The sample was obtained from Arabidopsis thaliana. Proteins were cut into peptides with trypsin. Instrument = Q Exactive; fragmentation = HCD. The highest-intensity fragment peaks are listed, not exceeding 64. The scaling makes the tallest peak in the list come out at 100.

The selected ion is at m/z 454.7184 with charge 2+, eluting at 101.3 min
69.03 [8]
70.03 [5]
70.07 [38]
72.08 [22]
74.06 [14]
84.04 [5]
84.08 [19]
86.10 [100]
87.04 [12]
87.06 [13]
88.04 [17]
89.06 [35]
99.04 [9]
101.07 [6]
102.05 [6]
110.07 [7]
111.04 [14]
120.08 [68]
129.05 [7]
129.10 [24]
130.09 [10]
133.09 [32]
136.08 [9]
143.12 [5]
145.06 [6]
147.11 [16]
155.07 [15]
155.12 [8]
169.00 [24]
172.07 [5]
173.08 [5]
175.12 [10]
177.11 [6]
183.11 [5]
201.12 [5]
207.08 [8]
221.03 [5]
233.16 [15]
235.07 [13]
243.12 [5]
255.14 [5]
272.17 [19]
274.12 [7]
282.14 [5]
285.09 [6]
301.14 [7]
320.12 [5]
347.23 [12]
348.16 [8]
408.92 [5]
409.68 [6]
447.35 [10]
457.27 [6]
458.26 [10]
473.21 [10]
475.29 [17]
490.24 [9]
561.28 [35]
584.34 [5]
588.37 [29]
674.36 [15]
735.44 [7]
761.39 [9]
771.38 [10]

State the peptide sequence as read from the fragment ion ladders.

Charge 2+ and m/z 454.7184 put the neutral mass of the precursor at 907.422 Da.

With water plus a proton (19.018) as the starting point, the y ladder from the C-terminus reads:
y1 175.12: +156.10 = R
y2 272.17: +97.05 = P
y 490.24: +218.07 = a gap, perhaps A + M(+15.99), or M + S
y 561.28: +71.04 = A
y 674.36: +113.08 = L/I
y 761.39: +87.03 = S
How far from the last y ion to MH+? 147.04 = M(+15.99)

Take a proton (1.007) as the start and read the b series from the N-terminus:
b2 235.07: +234.06 = a gap, perhaps C + M, or M(+15.99) + S
b3 348.16: +113.09 = L/I

What the steps support is M[Oxidation]SLA<gap 218.07>PR; they leave the rest open. Read L as L or I.

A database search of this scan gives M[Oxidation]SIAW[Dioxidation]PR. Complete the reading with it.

218.07: W[Dioxidation], 218.069 by calculation
Peptide mass: 907.422 Da (calculated).

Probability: 90%
Peak annotations: immonium P at 70.07, immonium L/I at 86.10, y1 at 175.12, a2 at 207.08, b2 at 235.07, y2-NH3 at 255.14, y2 at 272.17, b3 at 348.16, y3-NH3 at 473.21, y3 at 490.24, y4 at 561.28, y5 at 674.36, y6 at 761.39